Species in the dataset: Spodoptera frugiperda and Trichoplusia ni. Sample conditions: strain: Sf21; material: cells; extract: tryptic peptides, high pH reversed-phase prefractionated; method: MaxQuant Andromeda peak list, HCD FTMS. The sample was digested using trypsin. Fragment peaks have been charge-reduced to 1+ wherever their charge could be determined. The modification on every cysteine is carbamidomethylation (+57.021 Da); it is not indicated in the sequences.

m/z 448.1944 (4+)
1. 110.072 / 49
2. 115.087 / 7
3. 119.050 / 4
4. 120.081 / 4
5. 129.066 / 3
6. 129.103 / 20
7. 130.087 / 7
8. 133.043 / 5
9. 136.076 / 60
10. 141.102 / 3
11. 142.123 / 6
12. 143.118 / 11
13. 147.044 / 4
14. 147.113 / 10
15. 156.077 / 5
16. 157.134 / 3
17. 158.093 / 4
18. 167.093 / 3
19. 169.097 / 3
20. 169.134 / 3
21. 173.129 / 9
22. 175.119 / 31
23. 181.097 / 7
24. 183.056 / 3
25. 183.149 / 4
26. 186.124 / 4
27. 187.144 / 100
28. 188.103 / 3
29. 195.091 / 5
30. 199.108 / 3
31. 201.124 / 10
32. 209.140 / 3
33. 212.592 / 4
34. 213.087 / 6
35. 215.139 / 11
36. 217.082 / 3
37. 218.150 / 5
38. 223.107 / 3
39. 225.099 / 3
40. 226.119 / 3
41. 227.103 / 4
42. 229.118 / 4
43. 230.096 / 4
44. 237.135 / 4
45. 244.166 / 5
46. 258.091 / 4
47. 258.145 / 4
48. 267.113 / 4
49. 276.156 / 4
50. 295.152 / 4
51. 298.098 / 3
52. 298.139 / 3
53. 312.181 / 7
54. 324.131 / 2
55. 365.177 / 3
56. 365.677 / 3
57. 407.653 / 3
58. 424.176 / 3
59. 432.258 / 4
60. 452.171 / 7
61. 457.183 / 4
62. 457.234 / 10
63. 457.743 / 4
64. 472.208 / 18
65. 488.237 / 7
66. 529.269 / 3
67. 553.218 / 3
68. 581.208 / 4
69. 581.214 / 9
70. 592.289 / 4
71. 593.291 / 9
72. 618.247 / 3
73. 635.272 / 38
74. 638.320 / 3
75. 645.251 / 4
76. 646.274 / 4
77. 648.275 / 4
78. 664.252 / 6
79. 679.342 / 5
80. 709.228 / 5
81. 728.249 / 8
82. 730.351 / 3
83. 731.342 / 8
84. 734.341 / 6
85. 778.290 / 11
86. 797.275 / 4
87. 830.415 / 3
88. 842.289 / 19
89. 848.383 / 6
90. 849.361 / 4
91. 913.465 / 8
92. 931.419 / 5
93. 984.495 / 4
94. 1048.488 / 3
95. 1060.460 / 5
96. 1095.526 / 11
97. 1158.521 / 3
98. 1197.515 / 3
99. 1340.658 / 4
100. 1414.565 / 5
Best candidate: TLPCGHEM(ox)NVYCHR (confident)
Calculated monoisotopic mass: 1788.7494 Da
Precursor error: -0.5 ppm
Cleavages seen: 7 of 13
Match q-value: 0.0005
Precursor neutral mass: 1788.748 Da
Residues the ladder does not order: T1-L2, P3-M8
Peak labels:
immonium H 110.07
immonium C(cam) 133.04
immonium Y 136.08
y1-NH3 158.09
y1 175.12
a2 187.14
b2 215.14
internal PC-CO 230.10
internal PC 258.09
y2-NH3 295.15
internal CH 298.10
y2 312.18
internal GHE 324.13
internal PCGH 452.17
y3 472.21
internal PCGHE 581.21
y4-NH3 618.25
y4 635.27
internal PCGHEM(ox) 728.25
y5 734.34
y6 848.38
y7-CH4SO 931.42
y8-CH4SO 1060.46
y9-CH4SO 1197.52